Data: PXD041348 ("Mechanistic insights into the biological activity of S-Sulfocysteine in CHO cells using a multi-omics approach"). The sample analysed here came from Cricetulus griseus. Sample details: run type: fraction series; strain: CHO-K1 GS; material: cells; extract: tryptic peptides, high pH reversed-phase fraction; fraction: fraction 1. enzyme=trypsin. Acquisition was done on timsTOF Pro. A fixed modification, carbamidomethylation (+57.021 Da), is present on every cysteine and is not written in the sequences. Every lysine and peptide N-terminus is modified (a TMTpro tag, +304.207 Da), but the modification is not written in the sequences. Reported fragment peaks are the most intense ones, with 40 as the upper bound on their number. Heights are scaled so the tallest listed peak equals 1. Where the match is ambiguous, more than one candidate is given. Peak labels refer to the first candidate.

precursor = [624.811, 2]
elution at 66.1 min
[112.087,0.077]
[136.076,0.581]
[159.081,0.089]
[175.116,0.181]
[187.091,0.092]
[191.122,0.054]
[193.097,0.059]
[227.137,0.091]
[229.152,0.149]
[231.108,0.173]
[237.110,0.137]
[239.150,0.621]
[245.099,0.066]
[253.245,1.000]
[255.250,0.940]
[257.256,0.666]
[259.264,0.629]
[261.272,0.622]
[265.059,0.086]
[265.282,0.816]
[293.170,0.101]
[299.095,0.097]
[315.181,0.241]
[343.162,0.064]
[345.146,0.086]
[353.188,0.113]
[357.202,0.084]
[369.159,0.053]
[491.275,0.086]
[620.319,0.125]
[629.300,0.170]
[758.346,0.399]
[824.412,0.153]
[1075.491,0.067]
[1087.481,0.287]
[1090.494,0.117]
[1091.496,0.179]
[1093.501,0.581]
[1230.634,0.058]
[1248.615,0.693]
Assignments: 175.116 [y1]; 629.300 [y5]; 758.346 [y6]; 491.275 [b2]; 620.319 [b3]; 824.412 [b5]; 1248.615 [precursor]; 112.087 [imm R-NH3]; 136.076 [imm Y]
Candidates, best first:
1. ADEFGYSR - 60%
Measured neutral mass: 1247.607 Da